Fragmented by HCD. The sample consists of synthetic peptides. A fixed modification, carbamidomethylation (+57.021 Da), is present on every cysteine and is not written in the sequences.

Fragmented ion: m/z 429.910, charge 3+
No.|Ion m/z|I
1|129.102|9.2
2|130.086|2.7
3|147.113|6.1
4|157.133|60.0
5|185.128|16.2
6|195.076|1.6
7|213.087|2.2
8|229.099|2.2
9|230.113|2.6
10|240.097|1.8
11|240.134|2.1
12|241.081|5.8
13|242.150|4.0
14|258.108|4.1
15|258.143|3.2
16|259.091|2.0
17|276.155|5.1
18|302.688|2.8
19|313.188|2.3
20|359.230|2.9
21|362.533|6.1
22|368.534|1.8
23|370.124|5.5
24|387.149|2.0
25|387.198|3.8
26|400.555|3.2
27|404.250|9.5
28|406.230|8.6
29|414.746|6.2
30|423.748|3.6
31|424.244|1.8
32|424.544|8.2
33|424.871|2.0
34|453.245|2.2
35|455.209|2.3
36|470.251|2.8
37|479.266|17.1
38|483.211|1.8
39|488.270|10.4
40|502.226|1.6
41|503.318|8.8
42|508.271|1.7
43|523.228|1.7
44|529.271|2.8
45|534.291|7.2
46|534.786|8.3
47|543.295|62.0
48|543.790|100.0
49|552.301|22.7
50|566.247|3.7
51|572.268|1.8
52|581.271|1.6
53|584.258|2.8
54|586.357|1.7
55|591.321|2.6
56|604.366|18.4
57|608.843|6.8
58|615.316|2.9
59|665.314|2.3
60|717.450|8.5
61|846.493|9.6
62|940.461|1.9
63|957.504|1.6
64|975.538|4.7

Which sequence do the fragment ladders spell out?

With m/z 429.910 and charge 3+, the precursor has a neutral mass of 1286.708 Da.

y-ion series, C-terminus onward, starting at 19.018 (water plus a proton):
y1 147.113: +128.095 = K
y2 276.155: +129.042 = E
y3 404.250: +128.095 = K
y4 503.318: +99.068 = V
y5 604.366: +101.048 = T
y6 717.450: +113.084 = L/I
y7 846.493: +129.043 = E
y8 975.538: +129.045 = E
What is left from the last y ion to MH+: 312.18 = a gap, not read here

Series: b; read from: N-terminus; start: a proton (1.007):
b2 185.128: +184.121 = a gap that could be A + L/I
b3 313.188: +128.060 = Q

So far the sequence reads (184.121 Da)QEELTVKEK, with masses in place of the unread parts. L stands for leucine or isoleucine, which have the same mass.

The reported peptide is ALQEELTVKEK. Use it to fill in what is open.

184.121 Da is AL, whose residues add up to 184.121.
The whole peptide comes to 1286.708 Da, against 1286.708 measured.

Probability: 99%
Peak assignments: [(147.113, "y1 +K"), (276.155, "y2 +E"), (404.250, "y3 +K"), (503.318, "y4 +V"), (604.366, "y5 +T"), (302.688, "y5 2+"), (717.450, "y6 +L"), (359.230, "y6 2+"), (846.493, "y7 +E"), (423.748, "y7 2+"), (975.538, "y8 +E"), (488.270, "y8 2+"), (552.301, "y9 2+ +Q"), (368.534, "y9 3+"), (608.843, "y10 2+ +L"), (406.230, "y10 3+"), (185.128, "b2 +AL"), (313.188, "b3 +Q"), (129.102, "y1-H2O"), (130.086, "y1-NH3"), (258.143, "y2-H2O"), (586.357, "y5-H2O"), (414.746, "y7-H2O 2+"), (479.266, "y8-H2O 2+"), (543.295, "y9-H2O 2+"), (543.790, "y9-NH3 2+"), (157.133, "a2"), (230.113, "internal QE-CO"), (240.097, "internal QE-H2O"), (241.081, "internal EE-H2O"), (242.150, "internal LQ"), (258.108, "internal QE"), (259.091, "internal EE"), (387.149, "internal QEE")]